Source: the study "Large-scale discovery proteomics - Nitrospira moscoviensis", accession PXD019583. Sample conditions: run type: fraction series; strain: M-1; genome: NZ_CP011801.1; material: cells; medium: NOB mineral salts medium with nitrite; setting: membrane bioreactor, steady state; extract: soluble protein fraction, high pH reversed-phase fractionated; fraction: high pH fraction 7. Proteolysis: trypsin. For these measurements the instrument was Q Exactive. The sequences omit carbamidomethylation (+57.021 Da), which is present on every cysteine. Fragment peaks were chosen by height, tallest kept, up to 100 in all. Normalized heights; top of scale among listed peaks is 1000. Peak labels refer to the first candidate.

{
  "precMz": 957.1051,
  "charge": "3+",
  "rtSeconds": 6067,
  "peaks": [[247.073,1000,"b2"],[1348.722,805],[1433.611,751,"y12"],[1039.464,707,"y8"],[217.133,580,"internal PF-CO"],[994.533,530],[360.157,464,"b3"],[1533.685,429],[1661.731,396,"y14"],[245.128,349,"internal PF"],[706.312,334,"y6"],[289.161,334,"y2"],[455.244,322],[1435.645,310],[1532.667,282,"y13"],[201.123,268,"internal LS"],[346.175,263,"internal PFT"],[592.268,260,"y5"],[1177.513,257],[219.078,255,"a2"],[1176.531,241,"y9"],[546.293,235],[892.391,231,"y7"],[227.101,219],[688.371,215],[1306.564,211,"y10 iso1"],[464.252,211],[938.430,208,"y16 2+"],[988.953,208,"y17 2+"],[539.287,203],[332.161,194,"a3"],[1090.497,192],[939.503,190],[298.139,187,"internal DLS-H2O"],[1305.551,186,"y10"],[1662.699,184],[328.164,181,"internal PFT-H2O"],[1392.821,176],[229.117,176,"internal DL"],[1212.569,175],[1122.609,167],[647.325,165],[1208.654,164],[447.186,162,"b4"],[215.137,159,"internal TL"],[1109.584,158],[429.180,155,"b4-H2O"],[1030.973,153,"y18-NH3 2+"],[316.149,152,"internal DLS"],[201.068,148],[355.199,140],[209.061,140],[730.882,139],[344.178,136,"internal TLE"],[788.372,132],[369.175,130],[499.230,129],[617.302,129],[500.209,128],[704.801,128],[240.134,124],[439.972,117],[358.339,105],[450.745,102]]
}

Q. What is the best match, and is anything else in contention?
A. MDLSPFTTTTLEVGAEHFWNSSENR
Confidence: 0.99

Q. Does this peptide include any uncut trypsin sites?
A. None.

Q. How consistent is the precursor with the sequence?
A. The expected m/z is 957.1081, making the error -3.1 ppm.